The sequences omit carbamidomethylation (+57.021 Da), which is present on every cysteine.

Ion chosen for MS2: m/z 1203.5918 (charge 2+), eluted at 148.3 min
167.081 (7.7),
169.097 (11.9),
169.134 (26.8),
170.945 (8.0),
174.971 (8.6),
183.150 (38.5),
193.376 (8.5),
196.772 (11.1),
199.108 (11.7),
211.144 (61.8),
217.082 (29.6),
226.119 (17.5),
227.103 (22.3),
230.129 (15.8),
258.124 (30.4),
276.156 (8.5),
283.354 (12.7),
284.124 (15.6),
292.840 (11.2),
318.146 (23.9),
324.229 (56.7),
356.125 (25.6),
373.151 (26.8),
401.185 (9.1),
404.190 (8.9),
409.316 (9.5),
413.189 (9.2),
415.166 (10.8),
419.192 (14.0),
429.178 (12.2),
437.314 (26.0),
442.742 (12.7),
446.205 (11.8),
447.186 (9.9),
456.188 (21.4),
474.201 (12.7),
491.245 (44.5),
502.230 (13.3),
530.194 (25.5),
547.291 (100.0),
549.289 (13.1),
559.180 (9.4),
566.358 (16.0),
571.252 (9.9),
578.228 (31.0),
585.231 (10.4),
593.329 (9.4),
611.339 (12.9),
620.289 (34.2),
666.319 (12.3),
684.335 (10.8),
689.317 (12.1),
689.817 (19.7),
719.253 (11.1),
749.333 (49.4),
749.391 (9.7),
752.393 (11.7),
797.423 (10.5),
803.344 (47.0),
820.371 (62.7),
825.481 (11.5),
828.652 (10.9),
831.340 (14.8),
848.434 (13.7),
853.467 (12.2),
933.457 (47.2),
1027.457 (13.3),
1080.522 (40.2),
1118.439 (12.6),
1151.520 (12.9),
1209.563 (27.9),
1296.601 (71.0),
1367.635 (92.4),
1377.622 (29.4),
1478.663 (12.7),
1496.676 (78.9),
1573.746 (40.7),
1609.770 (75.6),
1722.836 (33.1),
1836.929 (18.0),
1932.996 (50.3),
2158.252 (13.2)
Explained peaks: y2 276.156; y4 491.245; y5 620.289; y6 749.333; y7 820.371; y8 933.457; y9 1080.522; y10 1209.563; y11 1296.601; y12 1367.635; y13 1496.676; y14 1609.770; y15 1722.836; y17 1932.996; b2 258.124; b3 373.151; b4 474.201; b5 571.252; b6 684.335; b7 797.423; y7-NH3 803.344; y13-H2O 1478.663; b4-H2O 456.188; b6-H2O 666.319; a2 230.129; a4 446.205; internal-PL-CO 183.150; internal-TP 199.108; internal-PL 211.144; internal-DT 217.082; internal-PLL 324.229; internal-PLLL 437.314; internal-PLLLE 566.358
Interpretation: WADTPLLLEASEFLAEESQEK
How sure: firm, 99%
Alternatives: none
PTMs: none
Calculated monoisotopic mass: 2405.1638 Da
Bond coverage: 17 of 20
Source protein: UDP-glucose ceramide glucosyltransferase-like 1 (uggt1, A0A8C4EMN8)
Residues: 56-76
Organism: Dicentrarchus labrax
Precursor neutral mass: 2405.169 Da

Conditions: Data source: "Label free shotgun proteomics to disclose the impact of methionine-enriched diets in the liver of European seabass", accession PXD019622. The analysed material came from Dicentrarchus labrax. The sample: material: liver; time: 85 days of feeding. Enzyme: trypsin. Measured on Q Exactive.